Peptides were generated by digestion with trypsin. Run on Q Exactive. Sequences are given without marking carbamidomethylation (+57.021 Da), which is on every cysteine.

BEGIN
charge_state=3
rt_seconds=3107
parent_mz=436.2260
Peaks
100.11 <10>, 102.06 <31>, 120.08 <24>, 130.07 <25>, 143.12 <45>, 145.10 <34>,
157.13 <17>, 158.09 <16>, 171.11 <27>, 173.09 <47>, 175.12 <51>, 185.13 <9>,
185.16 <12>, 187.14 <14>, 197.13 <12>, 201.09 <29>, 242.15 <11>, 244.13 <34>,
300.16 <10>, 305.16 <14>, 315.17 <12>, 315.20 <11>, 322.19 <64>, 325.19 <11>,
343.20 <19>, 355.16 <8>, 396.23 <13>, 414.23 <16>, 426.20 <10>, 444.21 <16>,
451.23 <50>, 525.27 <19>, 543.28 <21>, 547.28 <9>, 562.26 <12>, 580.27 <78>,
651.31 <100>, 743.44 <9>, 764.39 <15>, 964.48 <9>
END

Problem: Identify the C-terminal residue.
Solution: Arginine (R).

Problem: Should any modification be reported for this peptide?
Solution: Nope.

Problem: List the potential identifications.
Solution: TAAVAEIAEEFR
Posterior probability: 0.99

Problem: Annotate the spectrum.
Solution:
  102.06 immonium E
  120.08 immonium F
  143.12 AV-CO internal
  145.10 a(2)
  157.13 IA-CO internal
  158.09 y(1)-NH3
  171.11 AV internal
  173.09 b(2)
  175.12 y(1)
  185.13 IA internal
  201.09 AE internal
  242.15 AAV internal
  244.13 b(3)
  300.16 VAE internal
  305.16 y(2)-NH3
  322.19 y(2)
  325.19 b(4)-H2O
  343.20 b(4)
  396.23 b(5)-H2O
  414.23 b(5)
  451.23 y(3)
  525.27 b(6)-H2O
  543.28 b(6)
  562.26 y(4)-H2O
  580.27 y(4)
  651.31 y(5)
  764.39 y(6)
  964.48 y(8)

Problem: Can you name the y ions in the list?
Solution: y1, y2, y3, y4, y5, y6 and y8.

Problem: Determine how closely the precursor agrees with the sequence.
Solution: Against the calculated m/z of 436.2261, the error is -0.2 ppm.

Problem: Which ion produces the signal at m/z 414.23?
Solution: m/z 414.23 is identified as b(5), representing the first 5 residues (TAAVA), charge 1+.

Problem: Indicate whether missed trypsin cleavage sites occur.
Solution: No missed cleavages.